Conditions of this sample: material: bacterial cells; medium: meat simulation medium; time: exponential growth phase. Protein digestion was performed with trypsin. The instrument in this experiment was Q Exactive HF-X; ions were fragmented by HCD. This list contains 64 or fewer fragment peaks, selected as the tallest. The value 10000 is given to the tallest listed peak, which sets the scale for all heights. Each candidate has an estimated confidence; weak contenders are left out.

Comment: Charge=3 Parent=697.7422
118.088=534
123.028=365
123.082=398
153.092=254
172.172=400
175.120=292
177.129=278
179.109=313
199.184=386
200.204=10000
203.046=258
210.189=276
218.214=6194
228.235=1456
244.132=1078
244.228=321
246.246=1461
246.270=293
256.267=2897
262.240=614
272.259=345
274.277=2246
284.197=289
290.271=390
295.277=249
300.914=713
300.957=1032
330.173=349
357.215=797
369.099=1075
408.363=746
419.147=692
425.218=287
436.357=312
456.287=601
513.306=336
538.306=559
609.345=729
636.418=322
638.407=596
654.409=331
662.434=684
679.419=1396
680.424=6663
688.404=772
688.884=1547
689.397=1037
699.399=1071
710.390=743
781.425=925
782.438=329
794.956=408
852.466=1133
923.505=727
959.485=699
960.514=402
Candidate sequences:
1. SGVIVGILSSAALAAATALSYR	90%
Mods: none | Elemental formula: C93H159N25O29 | Cleavages seen: 12 of 21
Fragment ions: 175.120 [y(1)], 425.218 [y(3)], 538.306 [y(4)], 609.345 [y(5)], 710.390 [y(6)], 781.425 [y(7)], 852.466 [y(8)], 923.505 [y(9)], 244.132 [b(3)], 357.215 [b(4)], 456.287 [b(5)], 513.306 [b(6)]